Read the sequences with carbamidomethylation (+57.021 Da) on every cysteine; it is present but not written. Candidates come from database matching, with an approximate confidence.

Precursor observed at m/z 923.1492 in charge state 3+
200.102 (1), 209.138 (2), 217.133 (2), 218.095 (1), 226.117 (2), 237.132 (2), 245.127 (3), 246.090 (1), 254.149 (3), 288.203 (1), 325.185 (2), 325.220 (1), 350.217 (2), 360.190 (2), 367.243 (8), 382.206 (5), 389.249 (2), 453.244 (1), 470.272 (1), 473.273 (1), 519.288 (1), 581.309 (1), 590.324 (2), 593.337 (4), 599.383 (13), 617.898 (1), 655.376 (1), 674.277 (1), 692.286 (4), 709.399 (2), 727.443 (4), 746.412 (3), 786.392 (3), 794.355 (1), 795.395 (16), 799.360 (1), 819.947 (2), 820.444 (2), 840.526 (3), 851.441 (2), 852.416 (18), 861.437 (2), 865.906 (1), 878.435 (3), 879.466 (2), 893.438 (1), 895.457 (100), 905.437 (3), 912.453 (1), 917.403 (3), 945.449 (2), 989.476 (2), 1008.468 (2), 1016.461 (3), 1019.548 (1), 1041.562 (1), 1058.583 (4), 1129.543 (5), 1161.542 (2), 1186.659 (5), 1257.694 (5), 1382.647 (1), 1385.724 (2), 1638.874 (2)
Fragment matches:
288.203 y2
389.249 y3
599.383 y5
727.443 y6
840.526 y7
1058.583 y8
1186.659 y9
1257.694 y10
1638.874 y14
819.947 y14²⁺
692.286 b6
917.403 b9
1016.461 b10
1129.543 b11
1041.562 y8-NH3
226.117 b2-H2O
674.277 b6-H2O
254.149 internal PGV
325.185 internal PGAV
382.206 internal PGVQ
453.244 internal PGVQA
820.444 y14²⁺ iso1
Putative peptide: DKEGFDPGAVIPGVQAQW[Dioxidation]IQPLTIR
Certainty: fairly high
Molecular formula: C125H195N33O38; Monoisotopic mass: 2766.4341 Da; Error: -3.0 ppm; Share of listed intensity explained: 27%; Cleavages seen: 12 of 24; Source protein: Plastocyanin-like domain-containing protein (NITMOv2_3660, A0A0K2GHG0); Order not shown by the fragments: D1-D6, P7-A9, P12-Q15, P21-L22, I24-R25

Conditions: In terms of species, the sample is from Nitrospira moscoviensis. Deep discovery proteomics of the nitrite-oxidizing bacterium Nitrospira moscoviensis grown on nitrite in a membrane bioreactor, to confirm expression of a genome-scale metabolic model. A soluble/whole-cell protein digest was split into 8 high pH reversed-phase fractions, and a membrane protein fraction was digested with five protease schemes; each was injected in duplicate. The sample: run type: fraction series; strain: M-1; genome: NZ_CP011801.1; material: cells; medium: NOB mineral salts medium with nitrite; setting: membrane bioreactor, steady state; extract: soluble protein fraction, high pH reversed-phase fractionated; fraction: high pH fraction 7. Protease for the digest: trypsin. Source instrument: Q Exactive.